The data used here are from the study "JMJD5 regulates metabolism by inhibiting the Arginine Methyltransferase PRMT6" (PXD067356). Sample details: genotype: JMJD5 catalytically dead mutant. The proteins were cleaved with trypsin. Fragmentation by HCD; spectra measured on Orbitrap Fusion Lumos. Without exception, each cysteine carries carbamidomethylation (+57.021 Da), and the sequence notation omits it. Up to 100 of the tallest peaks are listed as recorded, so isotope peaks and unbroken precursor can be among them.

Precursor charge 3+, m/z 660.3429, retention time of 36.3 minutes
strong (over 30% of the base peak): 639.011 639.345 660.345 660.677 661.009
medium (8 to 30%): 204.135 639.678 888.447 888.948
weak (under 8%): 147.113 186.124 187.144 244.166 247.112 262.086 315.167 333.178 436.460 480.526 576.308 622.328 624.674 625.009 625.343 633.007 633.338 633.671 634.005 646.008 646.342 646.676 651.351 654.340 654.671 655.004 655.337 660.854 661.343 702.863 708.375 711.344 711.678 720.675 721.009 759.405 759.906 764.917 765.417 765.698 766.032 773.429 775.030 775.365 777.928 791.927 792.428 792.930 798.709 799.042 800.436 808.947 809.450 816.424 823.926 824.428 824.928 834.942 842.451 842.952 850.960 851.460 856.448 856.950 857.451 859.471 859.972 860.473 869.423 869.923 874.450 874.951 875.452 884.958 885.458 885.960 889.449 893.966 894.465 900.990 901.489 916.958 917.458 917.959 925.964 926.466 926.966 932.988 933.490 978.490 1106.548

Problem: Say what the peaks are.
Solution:
mz,ion
147.113,y1
204.135,y2
333.178,y3
773.429,y13++
808.947,y14++
859.471,y15++
932.988,y16++
622.328,y16+++
262.086,b2
702.863,b12++
759.405,b13++
823.926,b14++
888.447,b15++
916.958,b16++
186.124,y2-H2O
315.167,y3-H2O
708.375,y12-NH3++
764.917,y13-NH3++
800.436,y14-NH3++
850.960,y15-NH3++
900.990,y16-CH4SO++
639.011,p-CH4SO+++
654.340,p-H2O+++
654.671,p-NH3+++
660.345,p+++
639.345,p-CH4SO+++ isotope
639.678,p-CH4SO+++ 2nd isotope
655.004,p-NH3+++ isotope
655.337,p-NH3+++ 2nd isotope
660.677,p+++ isotope
661.009,p+++ 2nd isotope
661.343,p+++ 3rd isotope
759.906,b13++ isotope
765.417,y13-NH3++ isotope
809.450,y14++ isotope
824.428,b14++ isotope
824.928,b14++ 2nd isotope
851.460,y15-NH3++ isotope
859.972,y15++ isotope
860.473,y15++ 2nd isotope
888.948,b15++ isotope
889.449,b15++ 2nd isotope
901.489,y16-CH4SO++ isotope
917.458,b16++ isotope
917.959,b16++ 2nd isotope
933.490,y16++ isotope

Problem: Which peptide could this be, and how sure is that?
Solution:
1) [Carbamyl]-AM[Oxidation]TALARFRQAQLEEGK [strong]